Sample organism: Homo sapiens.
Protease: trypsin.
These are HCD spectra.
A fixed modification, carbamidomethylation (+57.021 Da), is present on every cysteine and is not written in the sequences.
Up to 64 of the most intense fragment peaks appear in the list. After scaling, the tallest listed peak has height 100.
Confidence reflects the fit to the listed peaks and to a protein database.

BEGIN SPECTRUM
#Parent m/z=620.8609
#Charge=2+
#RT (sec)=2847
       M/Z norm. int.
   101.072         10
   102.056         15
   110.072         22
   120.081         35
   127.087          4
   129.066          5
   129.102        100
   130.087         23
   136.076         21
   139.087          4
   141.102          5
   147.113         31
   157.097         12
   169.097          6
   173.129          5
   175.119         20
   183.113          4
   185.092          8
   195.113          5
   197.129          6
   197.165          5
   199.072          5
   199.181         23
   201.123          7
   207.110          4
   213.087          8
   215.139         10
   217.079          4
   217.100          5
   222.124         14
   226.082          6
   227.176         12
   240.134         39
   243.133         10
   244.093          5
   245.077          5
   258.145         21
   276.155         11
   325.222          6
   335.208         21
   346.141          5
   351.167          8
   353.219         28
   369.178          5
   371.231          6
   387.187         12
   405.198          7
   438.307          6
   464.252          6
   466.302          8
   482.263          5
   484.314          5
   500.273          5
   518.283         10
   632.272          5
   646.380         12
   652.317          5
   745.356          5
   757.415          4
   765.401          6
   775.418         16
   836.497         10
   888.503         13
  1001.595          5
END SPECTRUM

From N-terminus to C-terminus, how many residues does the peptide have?
10 amino acid residues.

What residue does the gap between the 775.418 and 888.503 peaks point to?
The interval measures 113.085 and matches leucine or isoleucine (L/I), residue mass 113.084.

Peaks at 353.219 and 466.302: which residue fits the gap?
The interval measures 113.083 and matches leucine or isoleucine (L/I), residue mass 113.084.

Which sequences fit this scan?
[-17.0265]-QKLLEKIEEK (0.99)

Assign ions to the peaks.
101.07 = immonium Q; 102.06 = immonium E; 129.10 = y1-H2O; 130.09 = y1-NH3; 147.11 = y1; 222.12 = b2-H2O; 240.13 = b2; 258.15 = y2-H2O; 276.16 = y2; 325.22 = a3; 335.21 = b3-H2O; 353.22 = b3; 371.23 = LEK internal; 387.19 = y3-H2O; 405.20 = y3; 438.31 = a4; 466.30 = b4; 484.31 = KLLE internal; 500.27 = y4-H2O; 518.28 = y4; 646.38 = y5; 757.42 = y6-H2O; 775.42 = y6; 888.50 = y7; 1001.60 = y8

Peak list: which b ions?
b2, b3 and b4.